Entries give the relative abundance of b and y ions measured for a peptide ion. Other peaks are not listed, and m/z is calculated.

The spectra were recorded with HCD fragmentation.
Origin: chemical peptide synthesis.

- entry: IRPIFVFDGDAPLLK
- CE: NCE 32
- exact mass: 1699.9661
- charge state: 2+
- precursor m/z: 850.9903
147.113: 44 <y1>
260.197: 60 <y2>
270.192: 34 <b2>
373.281: 5 <y3>
437.271: 2 <b7++>
470.334: 63 <y4>
480.329: 7 <b4>
494.784: 5 <b8++>
523.295: 2 <b9++>
541.371: 52 <y5>
580.809: 30 <b10++>
616.327: 18 <b11++>
627.398: 10 <b5>
664.854: 13 <b12++>
713.419: 22 <y7>
721.396: 4 <b13++>
726.466: 22 <b6>
777.938: 1 <b14++>
794.448: 1 <y14++>
828.446: 4 <y8>
873.535: 9 <b7>
975.515: 7 <y9>
988.561: 43 <b8>
1074.583: 4 <y10>
1160.610: 100 <b10>
1221.651: 5 <y11>
1231.647: 85 <b11>
1328.700: 2 <b12>
1431.788: 21 <y13>
1441.784: 31 <b13>
1554.868: 11 <b14>
END

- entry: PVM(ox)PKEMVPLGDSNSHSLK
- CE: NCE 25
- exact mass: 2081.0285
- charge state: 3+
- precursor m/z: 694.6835
147.113: 3 <y1>
197.128: 8 <b2>
344.164: 18 <b3>
347.229: 3 <y3>
415.201: 5 <b7++>
444.215: 2 <y8++>
464.735: 17 <b8++>
472.725: 3 <y9++>
484.288: 2 <y4>
513.262: 15 <b9++>
569.804: 12 <b10++>
577.794: 100 <y11++>
598.314: 5 <b11++>
627.328: 2 <y12++>
655.828: 3 <b12++>
685.363: 3 <y6>
772.395: 7 <y7>
829.395: 5 <b7>
869.943: 13 <y16++>
887.422: 5 <y8>
911.927: 2 <b17++>
928.463: 38 <b8>
943.461: 8 <y17++>
944.443: 42 <y9>
968.469: 3 <b18++>
992.995: 5 <y18++>
1057.527: 12 <y10>
1154.580: 35 <y11>
END

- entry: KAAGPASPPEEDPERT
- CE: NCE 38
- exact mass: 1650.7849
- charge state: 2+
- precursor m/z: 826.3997
200.139: 2 <b2>
271.176: 5 <b3>
276.167: 8 <y2>
328.198: 5 <b4>
486.717: 3 <y8++>
496.288: 3 <b6>
502.262: 100 <y4>
535.243: 11 <y9++>
583.320: 8 <b7>
617.289: 4 <y5>
746.332: 4 <y6>
875.374: 2 <y7>
972.427: 10 <y8>
1069.480: 27 <y9>
1150.537: 3 <b12>
1156.512: 8 <y10>
1227.549: 3 <y11>
1324.602: 5 <y12>
1381.623: 3 <y13>
1452.660: 1 <y14>
END

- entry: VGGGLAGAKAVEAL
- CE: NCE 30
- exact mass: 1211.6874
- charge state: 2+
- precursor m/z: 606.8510
132.102: 68 <y1>
157.097: 24 <b2>
203.139: 88 <y2>
214.119: 13 <b3>
271.140: 38 <b4>
332.182: 12 <y3>
384.224: 38 <b5>
391.730: 8 <b10++>
431.250: 2 <y4>
441.264: 5 <b11++>
455.261: 31 <b6>
471.785: 1 <y10++>
500.295: 3 <y11++>
502.287: 1 <y5>
505.785: 19 <b12++>
512.283: 5 <b7>
541.304: 16 <b13++>
557.317: 5 <y13++>
583.320: 17 <b8>
630.382: 17 <y6>
701.419: 12 <y7>
711.415: 7 <b9>
758.441: 86 <y8>
782.452: 35 <b10>
829.478: 100 <y9>
881.520: 44 <b11>
942.562: 13 <y10>
999.583: 8 <y11>
1010.563: 51 <b12>
1056.605: 11 <y12>
1081.600: 19 <b13>
1113.626: 24 <y13>
END

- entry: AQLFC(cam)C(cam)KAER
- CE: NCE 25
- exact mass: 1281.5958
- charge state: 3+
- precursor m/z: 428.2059
175.119: 5 <y1>
200.103: 34 <b2>
304.162: 2 <y2>
313.187: 2 <b3>
332.166: 2 <y5++>
375.199: 7 <y3>
412.181: 30 <y6++>
485.715: 57 <y7++>
503.294: 4 <y4>
542.257: 100 <y8++>
606.287: 3 <y9++>
663.324: 7 <y5>
823.355: 10 <y6>
970.423: 1 <y7>
END

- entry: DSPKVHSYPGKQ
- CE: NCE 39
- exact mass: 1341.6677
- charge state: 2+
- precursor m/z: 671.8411
147.076: 61 <y1>
203.066: 6 <b2>
275.171: 34 <y2>
332.193: 16 <y3>
332.674: 4 <b6++>
376.190: 5 <b7++>
428.214: 8 <b4>
429.246: 100 <y4>
527.282: 20 <b5>
570.812: 12 <y10++>
592.309: 17 <y5>
664.341: 8 <b6>
679.341: 8 <y6>
751.373: 9 <b7>
816.400: 27 <y7>
914.437: 12 <b8>
915.468: 15 <y8>
1043.563: 6 <y9>
END